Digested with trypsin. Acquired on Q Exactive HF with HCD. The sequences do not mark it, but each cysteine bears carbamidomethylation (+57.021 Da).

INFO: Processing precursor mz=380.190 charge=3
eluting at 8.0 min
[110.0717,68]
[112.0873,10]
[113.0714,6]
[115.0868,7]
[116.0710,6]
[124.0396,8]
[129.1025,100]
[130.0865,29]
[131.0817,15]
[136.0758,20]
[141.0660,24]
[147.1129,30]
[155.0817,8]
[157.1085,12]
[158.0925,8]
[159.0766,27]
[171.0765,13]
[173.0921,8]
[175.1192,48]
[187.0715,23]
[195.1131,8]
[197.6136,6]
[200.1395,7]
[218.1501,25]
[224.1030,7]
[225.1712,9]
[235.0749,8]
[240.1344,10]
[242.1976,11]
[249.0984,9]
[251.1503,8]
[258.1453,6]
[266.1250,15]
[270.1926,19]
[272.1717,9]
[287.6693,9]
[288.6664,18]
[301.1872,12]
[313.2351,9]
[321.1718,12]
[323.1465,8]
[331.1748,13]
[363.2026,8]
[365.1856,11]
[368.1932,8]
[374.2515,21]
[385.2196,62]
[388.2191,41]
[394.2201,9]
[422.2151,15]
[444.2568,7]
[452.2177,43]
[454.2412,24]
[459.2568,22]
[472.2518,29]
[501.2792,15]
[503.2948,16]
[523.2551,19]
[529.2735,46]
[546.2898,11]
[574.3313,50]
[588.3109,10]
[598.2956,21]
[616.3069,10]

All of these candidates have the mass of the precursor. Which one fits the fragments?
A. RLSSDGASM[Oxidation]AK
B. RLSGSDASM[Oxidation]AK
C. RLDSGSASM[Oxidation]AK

Pick C, RLDSGSASM[Oxidation]AK. Matched b and y fragment ions: 8 for A, 8 for B and 10 for C.

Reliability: high, 99%
Annotated peaks:
112.09,immonium R-NH3
129.10,y1-H2O
130.09,y1-NH3
147.11,y1
200.14,y2-H2O
218.15,y2
242.20,a2
270.19,b2
301.19,y3-CH4SO
365.19,y3
368.19,b3-NH3
385.22,b3
388.22,y4-CH4SO
444.26,a4
452.22,y4
454.24,b4-H2O
459.26,y5-CH4SO
472.25,b4
501.28,a5
523.26,y5
529.27,b5
546.29,y6-CH4SO
588.31,a6
598.30,b6-H2O
616.31,b6